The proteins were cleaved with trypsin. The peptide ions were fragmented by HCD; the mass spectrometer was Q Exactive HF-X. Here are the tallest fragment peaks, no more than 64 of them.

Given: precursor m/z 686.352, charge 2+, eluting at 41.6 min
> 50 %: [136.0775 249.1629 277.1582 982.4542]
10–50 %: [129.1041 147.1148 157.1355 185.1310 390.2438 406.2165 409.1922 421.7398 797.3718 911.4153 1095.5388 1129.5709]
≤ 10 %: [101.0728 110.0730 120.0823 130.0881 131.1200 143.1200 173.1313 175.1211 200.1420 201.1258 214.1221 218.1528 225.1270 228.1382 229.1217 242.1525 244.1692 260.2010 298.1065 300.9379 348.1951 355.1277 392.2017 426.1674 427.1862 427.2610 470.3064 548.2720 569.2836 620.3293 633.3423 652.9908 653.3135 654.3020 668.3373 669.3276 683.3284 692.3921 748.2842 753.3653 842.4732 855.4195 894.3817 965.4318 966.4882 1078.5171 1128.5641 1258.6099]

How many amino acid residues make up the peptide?
Number of residues: 12.

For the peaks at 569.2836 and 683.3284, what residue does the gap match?
The gap comes to 114.0448. The residue that fits is asparagine (N), residue mass 114.0429.

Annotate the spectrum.
| m/z | ion |
|---|---|
| 147.1148 | y1 +K |
| 218.1528 | y2 +A |
| 406.2165 | y4 +GM |
| 569.2836 | y5 +Y |
| 683.3284 | y6 +N |
| 797.3718 | y7 +N |
| 911.4153 | y8 +N |
| 982.4542 | y9 +A |
| 1095.5388 | y10 +L |
| 548.2720 | y10++ |
| 1258.6099 | y11 +Y |
| 277.1582 | b2 +IY |
| 390.2438 | b3 +L |
| 966.4882 | b8 |
| 129.1041 | y1-H2O |
| 130.0881 | y1-NH3 |
| 200.1420 | y2-H2O |
| 201.1258 | y2-NH3 |
| 894.3817 | y8-NH3 |
| 965.4318 | y9-NH3 |
| 1078.5171 | y10-NH3 |
| 249.1629 | a2 |
| 157.1355 | internal LA-CO |
| 185.1310 | internal LA |
| 348.1951 | internal YLA |
| 136.0775 | immonium Y |

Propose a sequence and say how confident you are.
* IYLANNNYGMAK (99%)

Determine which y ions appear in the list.
y1, y2, y4, y5, y6, y7, y8, y9, y10 and y11.